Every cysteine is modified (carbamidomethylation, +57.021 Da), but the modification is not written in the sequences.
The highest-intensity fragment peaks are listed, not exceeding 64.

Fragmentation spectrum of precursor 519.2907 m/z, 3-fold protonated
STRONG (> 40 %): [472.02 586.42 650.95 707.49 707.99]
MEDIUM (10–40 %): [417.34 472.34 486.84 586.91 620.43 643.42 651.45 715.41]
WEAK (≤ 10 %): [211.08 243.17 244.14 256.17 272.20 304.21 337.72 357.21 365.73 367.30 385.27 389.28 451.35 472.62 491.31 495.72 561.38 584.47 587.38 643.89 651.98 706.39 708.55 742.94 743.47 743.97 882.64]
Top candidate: AALEQAANLTRLER
Reliability: confident, 99%
Calculated monoisotopic mass: 1554.8478 Da; Mass error: +1.6 ppm; Backbone bonds with an ion: 9 of 13; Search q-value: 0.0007; Taxon: Acidithiobacillus caldus
Fragment matches: 304.21 (y2 +ER) | 417.34 (y3 +L) | 337.72 (y5++ +TR) | 451.35 (y7++ +NL) | 486.84 (y8++ +A) | 586.42 (y10++ +QA) | 650.95 (y11++ +E) | 707.49 (y12++ +L) | 472.02 (y12+++) | 495.72 (y13+++ +A) | 256.17 (b3 +AAL) | 584.47 (b6 +EQA) | 367.30 (b4-H2O) | 561.38 (b11-H2O++) | 357.21 (a4)

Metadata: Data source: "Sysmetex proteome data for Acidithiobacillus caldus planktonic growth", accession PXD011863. The sample analysed here came from Acidithiobacillus caldus. Recorded for this sample: material: planktonic cells. The digesting enzyme was trypsin. Instrument of acquisition: LTQ Orbitrap Elite. Fragments were measured at unit resolution, so match them within 0.5 m/z.